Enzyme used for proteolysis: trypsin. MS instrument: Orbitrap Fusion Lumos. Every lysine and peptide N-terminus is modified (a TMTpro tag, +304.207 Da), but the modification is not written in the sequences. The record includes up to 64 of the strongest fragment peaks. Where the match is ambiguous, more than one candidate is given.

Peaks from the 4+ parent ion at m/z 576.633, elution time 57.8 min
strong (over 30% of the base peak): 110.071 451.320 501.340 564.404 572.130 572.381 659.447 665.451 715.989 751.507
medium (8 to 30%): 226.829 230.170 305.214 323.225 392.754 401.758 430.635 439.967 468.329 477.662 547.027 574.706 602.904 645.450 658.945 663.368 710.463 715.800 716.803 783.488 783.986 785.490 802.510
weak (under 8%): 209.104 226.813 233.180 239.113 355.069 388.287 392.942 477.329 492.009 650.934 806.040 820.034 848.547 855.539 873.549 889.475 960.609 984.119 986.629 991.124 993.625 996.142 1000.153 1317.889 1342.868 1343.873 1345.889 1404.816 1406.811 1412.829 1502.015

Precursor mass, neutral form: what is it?
Neutral mass: 2302.503 Da; formula: (m/z − 1.00728) × 4.

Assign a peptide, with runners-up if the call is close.
RKPTIIIAHTLK (confidence 0.99)

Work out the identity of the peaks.
451.32 y1, 564.40 y2, 665.45 y3, 802.51 y4, 401.76 y4²⁺, 873.55 y5, 986.63 y6, 602.90 b5²⁺, 1317.89 b6, 659.45 b6²⁺, 439.97 b6³⁺, 715.99 b7²⁺, 477.66 b7³⁺, 1502.02 b8, 751.51 b8²⁺, 501.34 b8³⁺, 820.03 b9²⁺, 547.03 b9³⁺, 785.49 y4-NH3, 392.75 y4-H2O²⁺, 855.54 y5-H2O, 650.93 b6-NH3²⁺, 572.13 prec-H2O⁴⁺, 572.38 prec-NH3⁴⁺, 209.10 AH internal, 239.11 HT internal, 110.07 immonium H, 305.21 tag ion

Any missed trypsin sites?
1, C-terminal to R1.

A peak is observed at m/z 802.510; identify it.
You are looking at y4 at m/z 802.510, which corresponds to the last 4 residues (HTLK), charge 1+.

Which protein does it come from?
Pyruvate dehydrogenase E1 component (ace, Q6MQR6), residues 340 to 351.